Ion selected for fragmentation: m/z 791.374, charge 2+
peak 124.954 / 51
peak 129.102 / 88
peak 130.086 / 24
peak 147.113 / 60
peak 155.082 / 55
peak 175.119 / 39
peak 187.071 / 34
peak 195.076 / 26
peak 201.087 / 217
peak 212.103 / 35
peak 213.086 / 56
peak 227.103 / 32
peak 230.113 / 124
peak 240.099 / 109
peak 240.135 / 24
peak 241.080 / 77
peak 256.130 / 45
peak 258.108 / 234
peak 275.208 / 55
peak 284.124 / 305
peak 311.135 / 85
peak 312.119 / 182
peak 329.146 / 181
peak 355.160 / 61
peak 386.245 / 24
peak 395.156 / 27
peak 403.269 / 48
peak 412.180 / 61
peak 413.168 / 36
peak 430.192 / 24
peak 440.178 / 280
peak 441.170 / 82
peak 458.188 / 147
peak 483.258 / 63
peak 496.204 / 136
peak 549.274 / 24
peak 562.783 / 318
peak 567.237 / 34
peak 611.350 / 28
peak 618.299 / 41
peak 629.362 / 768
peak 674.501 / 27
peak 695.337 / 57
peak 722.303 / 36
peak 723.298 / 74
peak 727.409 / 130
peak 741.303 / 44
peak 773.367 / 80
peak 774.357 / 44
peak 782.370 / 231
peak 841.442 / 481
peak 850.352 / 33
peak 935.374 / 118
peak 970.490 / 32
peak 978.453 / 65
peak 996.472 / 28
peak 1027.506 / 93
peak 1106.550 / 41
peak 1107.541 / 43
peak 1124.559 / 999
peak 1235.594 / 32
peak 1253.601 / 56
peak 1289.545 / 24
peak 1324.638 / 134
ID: QEAEPGEPDPEQKK
Confidence: firm, 99%
Monoisotopic mass: 1580.7318 Da | Intensity explained: 88% | Cleavages seen: 10 of 13 | Measured neutral mass: 1580.733 Da | Order taken from the database: Q1-E2, P8-D9, P10-E11
Matched peaks:
y1	147.113
y2	275.208
y3	403.269
y5	629.362
y7	841.442
y8	970.490
y9	1027.506
y10	1124.559
y10++	562.783
y11	1253.601
y12	1324.638
b2	258.108
b3	329.146
b4	458.188
b7	741.303
y1-H2O	129.102
y1-NH3	130.086
y5-H2O	611.350
y10-H2O	1106.550
y10-NH3	1107.541
y11-H2O	1235.594
y11-H2O++	618.299
b2-H2O	240.099
b2-NH3	241.080
b3-H2O	311.135
b3-NH3	312.119
b4-H2O	440.178
b7-H2O	723.298
b9-H2O	935.374
a2	230.113
a4	430.192
precursor-H2O++	782.370
internal PG	155.082
internal GE	187.071
internal EA	201.087
internal PD	213.086
internal EP	227.103
internal EPG	284.124
internal PEQ	355.160
internal EPGE	413.168
internal PEQK	483.258
internal PGEPD	496.204
internal PDPEQ	567.237
internal PDPEQK	695.337

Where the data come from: Sample details: strain: H9c2. The protease here was trypsin. Peptide fragmentation: HCD.